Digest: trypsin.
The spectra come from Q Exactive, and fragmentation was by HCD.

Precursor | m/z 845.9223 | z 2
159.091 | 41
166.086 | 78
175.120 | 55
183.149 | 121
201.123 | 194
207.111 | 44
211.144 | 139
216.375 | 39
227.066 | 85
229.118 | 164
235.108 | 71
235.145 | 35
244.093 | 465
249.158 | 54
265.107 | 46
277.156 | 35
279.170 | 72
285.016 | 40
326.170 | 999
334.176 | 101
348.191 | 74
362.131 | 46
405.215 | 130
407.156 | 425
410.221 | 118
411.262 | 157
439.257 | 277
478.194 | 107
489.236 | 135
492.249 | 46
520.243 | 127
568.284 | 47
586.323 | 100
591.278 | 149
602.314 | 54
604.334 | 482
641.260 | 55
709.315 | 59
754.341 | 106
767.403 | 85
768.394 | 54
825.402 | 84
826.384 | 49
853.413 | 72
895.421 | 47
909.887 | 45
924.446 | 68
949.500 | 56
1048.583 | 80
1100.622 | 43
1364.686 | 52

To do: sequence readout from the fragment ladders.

The precursor has m/z 845.9223 and charge 2+, which gives a neutral mass of 1689.830 Da.

y series, read from the C-terminus, starting from water plus a proton (19.018):
y1 166.086: +147.068 = F
y2 279.170: +113.084 = L/I
y? 604.334: +325.164 = a gap (residues unknown)
y? 767.403: +163.069 = Y
Difference between MH+ and the last y ion: 923.43 = a gap (residues unknown)

b series, reading in from the N-terminus, initial value a proton (1.007):
b2 244.093: +243.086 = perhaps D + Q, or E + N, or G + W (order unknown)
b3 407.156: +163.063 = Y
b4 520.243: +113.087 = L/I
b5 591.278: +71.035 = A
b6 754.341: +163.063 = Y
b7 853.413: +99.072 = V
b8 924.446: +71.033 = A

The steps fix [gap 243.086]YLAYVAY[gap 325.164]LF, where a mass stands for residues that they leave open. Leu and Ile weigh the same, so both are written L.

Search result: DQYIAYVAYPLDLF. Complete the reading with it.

- DQ: calculated 243.086, observed 243.086
- PLD: calculated 325.164, observed 325.164
Calculated mass 1689.829 Da; observed 1689.830 Da.

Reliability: almost certain
Matched peaks: 166.086 y1 | 279.170 y2 | 604.334 y5 | 767.403 y6 | 244.093 b2 | 407.156 b3 | 520.243 b4 | 591.278 b5 | 754.341 b6 | 853.413 b7 | 924.446 b8 | 586.323 y5-H2O | 227.066 b2-NH3 | 492.249 a4 | 326.170 int(PLD) | 334.176 int(AYV) | 348.191 int(YIA) | 405.215 int(QYI) | 439.257 int(PLDL) | 489.236 int(YPLD)